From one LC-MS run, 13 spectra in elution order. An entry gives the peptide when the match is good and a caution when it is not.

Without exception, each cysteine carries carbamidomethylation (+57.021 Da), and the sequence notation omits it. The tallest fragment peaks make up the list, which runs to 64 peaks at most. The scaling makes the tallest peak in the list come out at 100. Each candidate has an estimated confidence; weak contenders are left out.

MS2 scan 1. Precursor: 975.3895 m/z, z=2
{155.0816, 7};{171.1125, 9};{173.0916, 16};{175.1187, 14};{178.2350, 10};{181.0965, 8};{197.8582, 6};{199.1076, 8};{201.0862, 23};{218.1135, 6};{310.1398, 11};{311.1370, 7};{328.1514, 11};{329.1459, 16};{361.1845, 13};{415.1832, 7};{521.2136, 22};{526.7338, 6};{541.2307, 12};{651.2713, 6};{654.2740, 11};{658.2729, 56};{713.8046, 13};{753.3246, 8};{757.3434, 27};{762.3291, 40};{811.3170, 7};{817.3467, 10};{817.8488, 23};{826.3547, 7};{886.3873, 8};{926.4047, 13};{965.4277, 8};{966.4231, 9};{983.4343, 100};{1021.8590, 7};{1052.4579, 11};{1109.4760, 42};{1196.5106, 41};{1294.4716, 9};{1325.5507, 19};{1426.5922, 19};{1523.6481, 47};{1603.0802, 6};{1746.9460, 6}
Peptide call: AEQPTESGS[Phospho]PEVHCGER
Match confidence: almost certain, 99%
Mods: phosphorylation on S9
Chemical formula: C74H117N24O34PS
Mass error: +1.1 ppm
Protein: Tyrosine-protein kinase receptor TYRO3 (Tyro3, P55144)
Neutral mass: 1948.764 Da
Ions assigned:
983.4343: y(8)
658.2729: y(5)
1523.6481: y(14)-H3PO4
1109.4760: y(10)-H3PO4
1196.5106: y(11)-H3PO4
762.3291: y(14)-H3PO4²⁺
757.3434: y(6)
201.0862: b(2)
521.2136: y(4)
1325.5507: y(12)-H3PO4
1426.5922: y(13)-H3PO4
329.1459: b(3)
173.0916: a(2)
175.1187: y(1)
926.4047: precursor-H3PO4²⁺
713.8046: y(13)-H3PO4²⁺
361.1845: y(3)
1052.4579: y(9)-H3PO4
310.1398: int(PTE-H2O)
328.1514: int(PTE)
966.4231: b(10)-H3PO4
171.1125: int(PT-CO)
1294.4716: y(11)
886.3873: y(7)
199.1076: int(PT)
181.0965: int(PT-H2O)
965.4277: y(8)-H2O
811.3170: y(14)²⁺
826.3547: y(15)-H3PO4²⁺
415.1832: int(PTES)
311.1370: b(3)-H2O
526.7338: y(9)-H3PO4²⁺

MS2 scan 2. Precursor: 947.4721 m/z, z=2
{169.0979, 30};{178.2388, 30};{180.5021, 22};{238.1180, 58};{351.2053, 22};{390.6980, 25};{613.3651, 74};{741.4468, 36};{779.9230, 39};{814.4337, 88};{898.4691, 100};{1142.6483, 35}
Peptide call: APS[Phospho]LTSDSEGKKPAQAVK
Match confidence: more likely than not, 75%
Lower-ranked matches: APSLTS[Phospho]DSEGKKPAQAVK, less likely, 5%
Protein: Protein transport protein Sec16A (Sec16a, E9QAT4)
Neutral mass: 1892.930 Da
Ions assigned for the first candidate:
898.4691: precursor-H3PO4²⁺
814.4337: y(16)-H3PO4²⁺
613.3651: y(6)
238.1180: b(3)-H3PO4
779.9230: y(15)²⁺
1142.6483: y(11)
169.0979: b(2)
351.2053: b(4)-H3PO4

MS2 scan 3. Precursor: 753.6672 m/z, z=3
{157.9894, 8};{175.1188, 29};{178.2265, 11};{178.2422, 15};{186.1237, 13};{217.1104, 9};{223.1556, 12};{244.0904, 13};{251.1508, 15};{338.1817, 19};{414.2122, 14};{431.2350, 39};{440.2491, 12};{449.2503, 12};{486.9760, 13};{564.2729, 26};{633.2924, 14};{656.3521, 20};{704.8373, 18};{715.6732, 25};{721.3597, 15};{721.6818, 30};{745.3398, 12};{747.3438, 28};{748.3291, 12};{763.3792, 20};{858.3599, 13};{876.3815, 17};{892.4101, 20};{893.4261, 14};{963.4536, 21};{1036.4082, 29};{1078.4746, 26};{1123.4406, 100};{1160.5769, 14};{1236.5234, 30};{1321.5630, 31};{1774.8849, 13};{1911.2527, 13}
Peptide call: ERQS[Phospho]SKNLLSCENSDQGAR
Match confidence: about even, 50%
Lower-ranked matches: ERQSS[Phospho]KNLLSCENSDQGAR, about even, 50%
Protein: Glutamate decarboxylase 1 (Gad1, P48318)
Neutral mass: 2257.980 Da
Ions assigned for the first candidate:
1123.4406: y(10)
431.2350: y(4)
1236.5234: y(11)
1036.4082: y(9)
175.1188: y(1)
747.3438: y(7)
876.3815: y(8)
633.2924: y(6)
414.2122: b(3)
858.3599: y(8)-H2O
244.0904: int(EN)

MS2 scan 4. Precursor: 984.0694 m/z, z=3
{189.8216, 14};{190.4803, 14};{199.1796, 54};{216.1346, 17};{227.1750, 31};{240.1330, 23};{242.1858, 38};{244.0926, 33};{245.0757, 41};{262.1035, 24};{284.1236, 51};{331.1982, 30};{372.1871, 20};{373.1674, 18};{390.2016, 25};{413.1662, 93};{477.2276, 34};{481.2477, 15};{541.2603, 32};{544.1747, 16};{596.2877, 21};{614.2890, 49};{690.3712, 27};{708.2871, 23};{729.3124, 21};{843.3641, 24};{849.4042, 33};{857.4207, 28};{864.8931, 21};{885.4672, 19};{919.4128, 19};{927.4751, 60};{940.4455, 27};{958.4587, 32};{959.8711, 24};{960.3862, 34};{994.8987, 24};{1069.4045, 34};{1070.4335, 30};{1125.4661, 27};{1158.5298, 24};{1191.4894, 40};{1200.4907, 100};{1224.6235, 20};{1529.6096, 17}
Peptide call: LLKPGEEPS[Phospho]EYT[Phospho]DEEDTKDHSKQD
Match confidence: less likely, 35%
Lower-ranked matches: LLKPGEEPS[Phospho]EY[Phospho]TDEEDTKDHSKQD, less likely, 30%; LLKPGEEPS[Phospho]EYTDEEDT[Phospho]KDHSKQD, less likely, 10%; LLKPGEEPSEY[Phospho]T[Phospho]DEEDTKDHSKQD, less likely, 10%
Protein: Membrane-associated progesterone receptor component 2 (Pgrmc2, Q80UU9)
Neutral mass: 2949.186 Da
Ions assigned for the first candidate:
413.1662: int(PGEE)
199.1796: a(2)
284.1236: int(PGE)
614.2890: y(5)
245.0757: y(2)-NH3
477.2276: y(4)
244.0926: y(2)-H2O
958.4587: y(8)
227.1750: b(2)
857.4207: y(7)
940.4455: y(8)-H2O
390.2016: y(3)
262.1035: y(2)
729.3124: y(6)
596.2877: y(5)-H2O
372.1871: y(3)-H2O
373.1674: y(3)-NH3
1529.6096: y(13)-H3PO4
481.2477: int(HSKQ)

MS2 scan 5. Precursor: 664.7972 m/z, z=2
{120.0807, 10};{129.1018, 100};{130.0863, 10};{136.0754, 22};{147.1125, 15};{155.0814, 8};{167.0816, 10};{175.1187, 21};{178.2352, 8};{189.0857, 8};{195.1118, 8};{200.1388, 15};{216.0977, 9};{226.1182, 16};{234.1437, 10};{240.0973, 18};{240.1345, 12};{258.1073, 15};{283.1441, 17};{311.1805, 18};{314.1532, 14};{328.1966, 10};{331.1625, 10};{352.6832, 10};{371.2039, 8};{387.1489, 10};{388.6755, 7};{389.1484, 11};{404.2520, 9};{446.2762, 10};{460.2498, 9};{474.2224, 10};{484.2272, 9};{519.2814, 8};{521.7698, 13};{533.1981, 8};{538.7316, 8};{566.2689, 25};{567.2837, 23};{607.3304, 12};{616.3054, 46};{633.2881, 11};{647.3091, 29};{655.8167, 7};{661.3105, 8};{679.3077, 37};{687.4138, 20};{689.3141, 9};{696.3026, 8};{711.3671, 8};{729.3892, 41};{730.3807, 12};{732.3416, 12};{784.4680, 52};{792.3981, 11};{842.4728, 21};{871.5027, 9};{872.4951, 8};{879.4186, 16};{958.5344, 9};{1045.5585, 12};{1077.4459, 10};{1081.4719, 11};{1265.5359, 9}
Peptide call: STS[Phospho]MLISSAHSK
Match confidence: almost certain, 98%
Mods: phosphorylation on S3
Chemical formula: C51H90N15O22PS
Mass error: -3.4 ppm
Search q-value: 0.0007
Protein: DmX-like protein 1 (Dmxl1, Q6PNC0)
Neutral mass: 1327.580 Da
Ions assigned:
129.1018: y(1)-H2O
616.3054: y(6)
729.3892: y(7)
842.4728: y(8)
147.1125: y(1)
258.1073: b(3)-H3PO4
521.7698: y(10)-H3PO4²⁺
389.1484: b(4)-H3PO4
1077.4459: b(10)-H2O
234.1437: y(2)
130.0863: y(1)-NH3
371.2039: y(3)
189.0857: b(2)

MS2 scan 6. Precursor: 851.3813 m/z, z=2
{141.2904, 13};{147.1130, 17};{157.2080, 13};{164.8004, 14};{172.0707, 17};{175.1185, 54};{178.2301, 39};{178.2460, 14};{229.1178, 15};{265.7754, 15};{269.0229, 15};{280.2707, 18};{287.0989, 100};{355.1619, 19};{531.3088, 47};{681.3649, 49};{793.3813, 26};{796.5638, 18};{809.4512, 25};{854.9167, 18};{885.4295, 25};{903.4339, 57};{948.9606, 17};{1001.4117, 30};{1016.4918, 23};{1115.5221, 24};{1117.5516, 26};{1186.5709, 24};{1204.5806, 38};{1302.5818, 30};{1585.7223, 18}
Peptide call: GNDLSTISDTS[Phospho]PMKR
Match confidence: highly likely, 85%
Lower-ranked matches: GNDLSTISDT[Phospho]SPMKR, less likely, 5%; GNDLSTIS[Phospho]DTSPMKR, less likely, 5%
Mods: phosphorylation on S11
Chemical formula: C65H113N20O29PS
Mass error: +2.3 ppm
Protein: Voltage-dependent P/Q-type calcium channel subunit alpha-1A (Cacna1a, P97445)
Neutral mass: 1700.748 Da
Ions assigned for the first candidate:
287.0989: b(3)
903.4339: y(8)-H3PO4
175.1185: y(1)
531.3088: y(4)
1204.5806: y(11)-H3PO4
1302.5818: y(11)
1001.4117: y(8)
1117.5516: y(10)-H3PO4
172.0707: b(2)
229.1178: int(DL)

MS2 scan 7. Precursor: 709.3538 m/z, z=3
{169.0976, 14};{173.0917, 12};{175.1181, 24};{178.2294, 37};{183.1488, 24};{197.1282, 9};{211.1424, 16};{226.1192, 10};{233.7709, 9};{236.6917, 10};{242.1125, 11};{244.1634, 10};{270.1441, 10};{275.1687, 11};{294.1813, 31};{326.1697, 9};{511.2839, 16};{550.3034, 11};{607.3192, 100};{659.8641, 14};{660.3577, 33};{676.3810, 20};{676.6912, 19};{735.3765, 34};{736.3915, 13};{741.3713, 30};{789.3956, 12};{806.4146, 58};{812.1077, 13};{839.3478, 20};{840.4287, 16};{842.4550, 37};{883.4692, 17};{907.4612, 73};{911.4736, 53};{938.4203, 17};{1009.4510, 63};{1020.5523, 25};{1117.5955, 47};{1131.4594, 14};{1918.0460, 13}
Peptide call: S[Phospho]PPRASYVAPLTAQPATYR
Match confidence: highly likely, 85%
Lower-ranked matches: SPPRAS[Phospho]YVAPLTAQPATYR, less likely, 15%
Mods: phosphorylation on S1
Chemical formula: C92H145N26O30P
Mass error: +1.8 ppm
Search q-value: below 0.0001
Neutral mass: 2125.040 Da
Ions assigned for the first candidate:
607.3192: y(5)
907.4612: y(8)
1009.4510: b(9)
806.4146: y(7)
911.4736: b(9)-H3PO4
1117.5955: y(10)
735.3765: y(6)
741.3713: b(7)-H3PO4
1020.5523: y(9)
175.1181: y(1)
183.1488: int(PL-CO)
839.3478: b(7)
676.6912: precursor-H3PO4³⁺
938.4203: b(8)
211.1424: int(PL)
840.4287: b(8)-H3PO4
511.2839: int(PLTAQ)
169.0976: int(AP)
173.0917: int(TA)
789.3956: y(7)-NH3
550.3034: y(10)-H2O²⁺
226.1192: int(QP)
270.1441: int(PAT)

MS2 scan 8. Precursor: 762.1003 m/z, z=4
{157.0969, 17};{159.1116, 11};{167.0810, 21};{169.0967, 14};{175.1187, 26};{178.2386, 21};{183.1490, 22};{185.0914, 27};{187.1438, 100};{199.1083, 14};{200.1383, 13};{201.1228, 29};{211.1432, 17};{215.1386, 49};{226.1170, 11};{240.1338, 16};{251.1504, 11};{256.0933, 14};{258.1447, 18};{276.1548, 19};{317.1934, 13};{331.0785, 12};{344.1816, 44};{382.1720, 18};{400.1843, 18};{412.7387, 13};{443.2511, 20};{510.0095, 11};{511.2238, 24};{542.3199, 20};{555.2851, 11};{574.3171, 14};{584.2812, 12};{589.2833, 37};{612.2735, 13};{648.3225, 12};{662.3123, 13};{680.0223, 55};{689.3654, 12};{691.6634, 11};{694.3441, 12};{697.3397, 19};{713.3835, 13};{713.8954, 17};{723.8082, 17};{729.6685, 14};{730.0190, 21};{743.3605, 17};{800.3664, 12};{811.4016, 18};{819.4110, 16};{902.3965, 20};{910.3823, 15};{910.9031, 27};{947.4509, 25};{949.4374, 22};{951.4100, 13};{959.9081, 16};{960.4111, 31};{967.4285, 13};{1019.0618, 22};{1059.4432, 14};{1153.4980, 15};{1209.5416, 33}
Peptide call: TLEVVSPSQSVTGSAGHTPYYQS[Phospho]PTDEK
Match confidence: more likely than not, 80%
Lower-ranked matches: TLEVVSPSQSVTGSAGHT[Phospho]PYYQSPTDEK, less likely, 5%
Protein: Microtubule-associated protein 1B (Map1b, P14873)
Neutral mass: 3044.372 Da
Ions assigned for the first candidate:
187.1438: a(2)
215.1386: b(2)
344.1816: b(3)
589.2833: y(5)
1209.5416: y(10)-H3PO4
910.9031: y(17)-H3PO4²⁺
949.4374: y(8)-H3PO4
443.2511: b(4)
542.3199: b(5)
276.1548: y(2)
400.1843: int(SPSQ)
258.1447: y(2)-H2O
819.4110: b(17)²⁺

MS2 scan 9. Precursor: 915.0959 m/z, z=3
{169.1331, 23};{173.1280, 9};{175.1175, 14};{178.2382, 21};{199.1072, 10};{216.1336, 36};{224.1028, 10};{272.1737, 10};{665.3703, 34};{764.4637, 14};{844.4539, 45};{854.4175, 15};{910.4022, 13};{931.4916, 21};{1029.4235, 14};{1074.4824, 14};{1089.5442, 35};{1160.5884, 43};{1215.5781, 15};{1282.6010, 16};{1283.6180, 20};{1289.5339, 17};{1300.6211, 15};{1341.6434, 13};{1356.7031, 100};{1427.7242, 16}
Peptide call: SKSFDYGNLS[Phospho]HAPVAGTSPSTLSPSR
Match confidence: about even, 50%
Lower-ranked matches: SKS[Phospho]FDYGNLSHAPVAGTSPSTLSPSR, less likely, 35%
Protein: Transcription factor HIVEP2 (Hivep2, Q3UHF7)
Neutral mass: 2742.266 Da
Ions assigned for the first candidate:
1356.7031: y(14)
844.4539: y(8)
1160.5884: y(12)
216.1336: b(2)
1089.5442: y(11)
931.4916: y(9)
1427.7242: y(15)
1215.5781: y(24)-H3PO4²⁺
175.1175: y(1)
199.1072: b(2)-NH3

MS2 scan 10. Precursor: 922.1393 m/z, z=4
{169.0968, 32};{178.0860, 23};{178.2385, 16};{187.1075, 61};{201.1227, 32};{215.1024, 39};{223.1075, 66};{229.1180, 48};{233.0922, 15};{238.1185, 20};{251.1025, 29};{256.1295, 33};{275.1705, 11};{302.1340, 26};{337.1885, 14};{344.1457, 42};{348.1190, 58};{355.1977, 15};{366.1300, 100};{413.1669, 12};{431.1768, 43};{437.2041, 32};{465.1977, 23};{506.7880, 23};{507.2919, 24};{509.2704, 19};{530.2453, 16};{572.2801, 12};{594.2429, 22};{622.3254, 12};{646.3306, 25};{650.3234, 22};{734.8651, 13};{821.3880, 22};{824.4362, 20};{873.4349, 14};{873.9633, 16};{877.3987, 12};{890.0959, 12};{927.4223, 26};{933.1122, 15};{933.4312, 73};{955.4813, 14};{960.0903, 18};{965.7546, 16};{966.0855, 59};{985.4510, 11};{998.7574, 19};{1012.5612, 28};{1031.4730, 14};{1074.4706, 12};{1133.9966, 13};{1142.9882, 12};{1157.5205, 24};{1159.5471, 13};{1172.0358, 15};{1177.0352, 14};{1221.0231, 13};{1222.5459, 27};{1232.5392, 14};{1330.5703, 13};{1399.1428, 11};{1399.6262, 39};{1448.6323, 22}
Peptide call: YSDVEVPAS[Phospho]VTGHSFAS[Phospho]DGDSGTCSPLRHSFQK
Match confidence: less likely, 10%
Lower-ranked matches: YSDVEVPASVTGHS[Phospho]FAS[Phospho]DGDSGTCSPLRHSFQK, less likely, 10%; YSDVEVPASVTGHSFAS[Phospho]DGDSGTCS[Phospho]PLRHSFQK, less likely, 5%; YSDVEVPAS[Phospho]VTGHSFASDGDSGTCS[Phospho]PLRHSFQK, less likely, 5%
Neutral mass: 3684.528 Da
Ions assigned for the first candidate:
366.1300: b(3)
223.1075: a(2)
348.1190: b(3)-H2O
431.1768: int(SDVE)
344.1457: int(DVE)
437.2041: a(4)
251.1025: b(2)
1012.5612: y(8)
302.1340: int(SDV)
646.3306: y(5)
507.2919: y(8)²⁺ 13C
506.7880: y(8)²⁺
465.1977: b(4)
594.2429: b(5)
509.2704: y(4)
233.0922: b(2)-H2O
275.1705: y(2)

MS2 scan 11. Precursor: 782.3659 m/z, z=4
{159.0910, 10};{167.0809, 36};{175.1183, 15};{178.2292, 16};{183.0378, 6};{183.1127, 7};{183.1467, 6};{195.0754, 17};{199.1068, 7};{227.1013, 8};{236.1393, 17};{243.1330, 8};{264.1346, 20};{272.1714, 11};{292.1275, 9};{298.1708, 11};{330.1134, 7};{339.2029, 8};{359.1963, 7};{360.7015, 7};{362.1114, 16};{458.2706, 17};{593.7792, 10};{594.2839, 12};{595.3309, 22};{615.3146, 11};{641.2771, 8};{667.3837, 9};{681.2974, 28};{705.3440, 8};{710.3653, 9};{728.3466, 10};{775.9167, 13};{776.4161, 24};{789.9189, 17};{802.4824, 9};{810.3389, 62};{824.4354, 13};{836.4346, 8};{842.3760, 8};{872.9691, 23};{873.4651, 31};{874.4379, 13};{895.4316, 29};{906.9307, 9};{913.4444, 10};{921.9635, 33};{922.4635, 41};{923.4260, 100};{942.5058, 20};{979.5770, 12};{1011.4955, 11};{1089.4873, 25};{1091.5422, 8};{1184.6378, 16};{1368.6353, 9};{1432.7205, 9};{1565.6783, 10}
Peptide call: FRDFDELPS[Phospho]PPPS[Phospho]PTVEISFLHSVPR
Match confidence: highly likely, 85%
Lower-ranked matches: FRDFDELPS[Phospho]PPPSPT[Phospho]VEISFLHSVPR, less likely, 15%
Mods: phosphorylation on S9 and phosphorylation on S13
Chemical formula: C137H206N34O46P2
Mass error: +1.4 ppm
Protein: G-protein coupled receptor 165 (Gpr165, Q3V3A3)
Neutral mass: 3125.434 Da
Ions assigned for the first candidate:
923.4260: b(7)
810.3389: b(6)
922.4635: y(16)²⁺ 13C
921.9635: y(16)²⁺
873.4651: y(16)-H3PO4²⁺ 13C
895.4316: a(7)
681.2974: b(5)
1089.4873: b(9)-H3PO4
776.4161: y(14)-H3PO4²⁺ 13C
872.9691: y(16)-H3PO4²⁺
595.3309: y(5)
942.5058: y(8)
458.2706: y(4)
362.1114: int(PS[Phospho]P)
1184.6378: y(10)
175.1183: y(1)
775.9167: y(14)-H3PO4²⁺
594.2839: b(10)-H3PO4²⁺ 13C
272.1714: y(2)
298.1708: y(5)²⁺
593.7792: b(10)-H3PO4²⁺
913.4444: y(16)-NH3²⁺
243.1330: int(EL)
199.1068: int(PT)

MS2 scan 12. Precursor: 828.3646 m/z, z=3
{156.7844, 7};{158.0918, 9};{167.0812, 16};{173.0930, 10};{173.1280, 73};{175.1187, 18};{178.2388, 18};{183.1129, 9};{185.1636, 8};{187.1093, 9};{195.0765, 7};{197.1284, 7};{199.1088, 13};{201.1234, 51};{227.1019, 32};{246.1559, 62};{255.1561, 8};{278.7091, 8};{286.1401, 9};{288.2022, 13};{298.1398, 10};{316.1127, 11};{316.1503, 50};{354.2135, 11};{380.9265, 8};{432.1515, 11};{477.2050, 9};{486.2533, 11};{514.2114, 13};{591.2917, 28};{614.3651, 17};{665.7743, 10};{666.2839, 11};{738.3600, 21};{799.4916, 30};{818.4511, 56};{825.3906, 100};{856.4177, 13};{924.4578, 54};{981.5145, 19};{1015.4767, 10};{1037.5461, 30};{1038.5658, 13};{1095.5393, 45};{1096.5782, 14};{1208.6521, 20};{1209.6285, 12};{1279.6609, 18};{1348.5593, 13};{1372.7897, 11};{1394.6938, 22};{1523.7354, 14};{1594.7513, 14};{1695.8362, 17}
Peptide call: SS[Phospho]PCLDRDNSSFLVSFMVDAR
Match confidence: about even, 45%
Lower-ranked matches: SSPCLDRDNS[Phospho]SFLVSFMVDAR, less likely, 15%; S[Phospho]SPCLDRDNSSFLVSFMVDAR, less likely, 15%; SSPCLDRDNSS[Phospho]FLVSFMVDAR, less likely, 10%
Protein: Ankyrin 2, brain (Ank2, A0A1D5RLB2)
Neutral mass: 2482.072 Da
Ions assigned for the first candidate:
825.3906: y(7)
246.1559: y(2)
924.4578: y(8)
1037.5461: y(9)
591.2917: y(5)
738.3600: y(6)
175.1187: y(1)
514.2114: b(9)-H3PO4²⁺
1348.5593: b(12)-H3PO4
158.0918: y(1)-NH3
286.1401: int(VDA)

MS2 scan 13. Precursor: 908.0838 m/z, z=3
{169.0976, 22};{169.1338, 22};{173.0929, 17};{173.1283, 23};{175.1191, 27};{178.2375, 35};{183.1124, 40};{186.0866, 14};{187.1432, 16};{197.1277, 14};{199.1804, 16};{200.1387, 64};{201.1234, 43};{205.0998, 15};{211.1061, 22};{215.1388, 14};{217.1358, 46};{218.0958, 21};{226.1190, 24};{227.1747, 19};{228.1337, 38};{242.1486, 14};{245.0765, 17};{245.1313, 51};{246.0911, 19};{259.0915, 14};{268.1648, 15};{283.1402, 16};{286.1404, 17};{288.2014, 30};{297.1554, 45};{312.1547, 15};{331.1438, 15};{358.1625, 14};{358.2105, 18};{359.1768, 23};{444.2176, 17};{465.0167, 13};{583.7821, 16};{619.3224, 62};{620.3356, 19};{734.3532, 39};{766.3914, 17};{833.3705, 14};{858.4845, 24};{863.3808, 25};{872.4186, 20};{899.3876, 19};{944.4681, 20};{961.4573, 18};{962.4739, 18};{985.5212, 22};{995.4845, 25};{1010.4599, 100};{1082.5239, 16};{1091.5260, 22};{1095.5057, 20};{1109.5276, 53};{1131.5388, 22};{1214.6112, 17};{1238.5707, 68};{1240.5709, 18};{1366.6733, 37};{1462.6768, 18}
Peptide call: NLS[Phospho]FNITEDELKEVFEDAMEIR
Match confidence: more likely than not, 65%
Lower-ranked matches: NLSFNIT[Phospho]EDELKEVFEDAMEIR, less likely, 30%
Protein: Nucleolin (Ncl, P09405)
Neutral mass: 2721.230 Da
Ions assigned for the first candidate:
1010.4599: y(8)
1238.5707: y(10)
200.1387: a(2)
619.3224: y(5)
1109.5276: y(9)
297.1554: b(3)-H3PO4
734.3532: y(6)
228.1337: b(2)
1366.6733: y(11)
288.2014: y(2)
175.1191: y(1)
1091.5260: y(9)-H2O
211.1061: b(2)-NH3
444.2176: b(4)-H3PO4
245.0765: int(ED)
187.1432: int(IT-CO)
358.1625: int(DEL)
197.1277: int(IT-H2O)
215.1388: int(IT)

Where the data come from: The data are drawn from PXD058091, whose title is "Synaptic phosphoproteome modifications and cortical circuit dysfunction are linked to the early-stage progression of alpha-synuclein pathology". The sample under study is from Mus musculus. Experimental condition: strain: C57; material: sensorimotor cortex homogenate; treatment: alpha-synuclein preformed fibrils; time: 3 months post-injection; extract: phosphopeptide enrichment (PolyMAC). Cleaved with trypsin. Setup: Orbitrap Fusion Lumos, HCD.